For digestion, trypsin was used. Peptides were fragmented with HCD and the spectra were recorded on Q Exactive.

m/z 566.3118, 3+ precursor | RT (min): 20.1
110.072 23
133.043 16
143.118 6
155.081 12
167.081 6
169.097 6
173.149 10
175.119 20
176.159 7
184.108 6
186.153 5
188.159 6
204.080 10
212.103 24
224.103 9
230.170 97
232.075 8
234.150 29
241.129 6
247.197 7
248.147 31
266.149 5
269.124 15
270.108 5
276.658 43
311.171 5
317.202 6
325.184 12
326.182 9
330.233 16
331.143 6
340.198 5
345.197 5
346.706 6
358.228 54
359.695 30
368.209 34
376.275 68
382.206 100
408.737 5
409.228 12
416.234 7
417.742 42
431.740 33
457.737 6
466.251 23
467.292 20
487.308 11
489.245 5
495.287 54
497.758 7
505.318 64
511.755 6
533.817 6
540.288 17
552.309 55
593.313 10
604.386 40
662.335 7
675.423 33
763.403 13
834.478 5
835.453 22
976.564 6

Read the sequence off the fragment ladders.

Taking the precursor at m/z 566.3118 with its charge of 3+, we get a neutral mass of 1695.914 Da.

The y series is read from the C-terminus and starts from water plus a proton (19.018):
y1 376.275: +357.257 = K(+229.16)
y2 505.318: +129.043 = possibly E
y3 604.386: +99.068 = V
y4 675.423: +71.037 = A
y5 835.453: +160.030 = C(+57.02)
Remaining mass between the last y ion and MH+: 861.47 = a gap of unknown composition

b-ion series, N-terminus onward, starting at 1.007 (a proton):
b1 358.228: +357.221 = Q with the terminal +229.16
b2 495.287: +137.059 = H
b3 552.309: +57.022 = G
b5 763.403: +211.094 = a gap that fits N + P (order open)

From b 763.403, y 835.453 and the neutral mass: 99.07 = V

What the steps support is [TMT6plex]-QHG[211.094]VC[Carbamidomethyl]AV[129.043]K[TMT6plex]; they leave the rest open.

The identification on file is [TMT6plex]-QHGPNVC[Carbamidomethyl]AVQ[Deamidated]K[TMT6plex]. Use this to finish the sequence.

PN weighs 211.096, for the gap of 211.094.
Q[Deamidated] weighs 129.043, for the gap of 129.043.
Whole peptide: calculated 1695.913 Da, measured 1695.914.

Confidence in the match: firm
Annotated peaks: 376.275 y1, 505.318 y2, 604.386 y3, 675.423 y4, 835.453 y5, 358.228 b1, 495.287 b2, 248.147 b2^2, 552.309 b3, 276.658 b3^2, 325.184 b4^2, 763.403 b5, 382.206 b5^2, 431.740 b6^2, 511.755 b7^2, 487.308 y2-18, 593.313 y9-17^2, 330.233 a1, 467.292 a2, 155.081 GP internal, 184.108 PN-28 internal, 204.080 C[Carbamidomethyl]A-28 internal, 212.103 PN internal, 232.075 C[Carbamidomethyl]A internal, 269.124 GPN internal, 311.171 PNV internal, 331.143 VC[Carbamidomethyl]A internal, 110.072 imm(H), 133.043 imm(C(cam)), 230.170 tag ion